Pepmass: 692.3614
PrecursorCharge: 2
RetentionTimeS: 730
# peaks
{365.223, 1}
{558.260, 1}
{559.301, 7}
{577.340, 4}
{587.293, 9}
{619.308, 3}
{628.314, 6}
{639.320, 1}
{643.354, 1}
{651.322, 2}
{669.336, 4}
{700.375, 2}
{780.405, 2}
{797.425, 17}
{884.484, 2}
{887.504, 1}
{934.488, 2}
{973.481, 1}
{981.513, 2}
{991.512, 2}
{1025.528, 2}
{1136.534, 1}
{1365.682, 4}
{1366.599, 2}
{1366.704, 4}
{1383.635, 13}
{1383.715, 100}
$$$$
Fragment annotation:
  643.354 y5
  700.375 y6
  797.425 y7
  934.488 y8
  991.512 y9
  587.293 b6
  1025.528 b10
  619.308 b12^2
  780.405 y7-NH3
  559.301 a6
  1383.715 parent
  651.322 internal PGQRPD
Ranking:
1. (-17.03)-QPALGHPGQRPDK - 0.99
Modified residues: cyclisation to pyroglutamate on the N-terminus
Elemental formula: C60H94N20O18
Share of listed intensity explained: 75%
Source protein: Tight junction protein 1 (Tjp1, P39447)
Organism: Mus musculus
Observed mass: 1382.708 Da

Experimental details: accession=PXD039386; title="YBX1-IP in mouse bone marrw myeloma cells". The sample analysed here came from Mus musculus. The sample: material: bone marrow myeloma cells; treatment: immunoprecipitation with anti-YBX1 antibody; extract: YBX1 immunoprecipitate, in-gel trypsin digest. Protein digestion was performed with trypsin. Instrument: Q Exactive HF, CID.